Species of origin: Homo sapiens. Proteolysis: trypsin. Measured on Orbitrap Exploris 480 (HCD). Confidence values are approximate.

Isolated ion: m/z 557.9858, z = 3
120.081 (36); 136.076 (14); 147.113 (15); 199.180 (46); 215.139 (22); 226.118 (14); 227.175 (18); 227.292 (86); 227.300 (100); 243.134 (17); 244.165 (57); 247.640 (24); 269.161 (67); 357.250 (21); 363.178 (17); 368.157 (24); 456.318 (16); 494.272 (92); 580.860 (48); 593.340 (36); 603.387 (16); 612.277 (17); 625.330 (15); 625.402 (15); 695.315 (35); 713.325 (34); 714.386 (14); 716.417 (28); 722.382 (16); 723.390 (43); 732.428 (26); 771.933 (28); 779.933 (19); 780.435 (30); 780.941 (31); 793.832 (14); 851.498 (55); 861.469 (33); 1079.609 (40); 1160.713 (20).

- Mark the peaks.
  {"199.180": "a2", "227.175": "b2", "247.640": "y4^2+", "269.161": "y2", "363.178": "PQH internal", "494.272": "y4", "593.340": "y5", "625.402": "b5", "714.386": "y12-18^2+", "722.382": "y6", "723.390": "y12^2+", "779.933": "y13^2+", "780.435": "y13^2+ M+1", "780.941": "y13^2+ M+2", "851.498": "b7", "1079.609": "b9"}

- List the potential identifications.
  LLERLPEVEVPQHL
Probability correct: 99%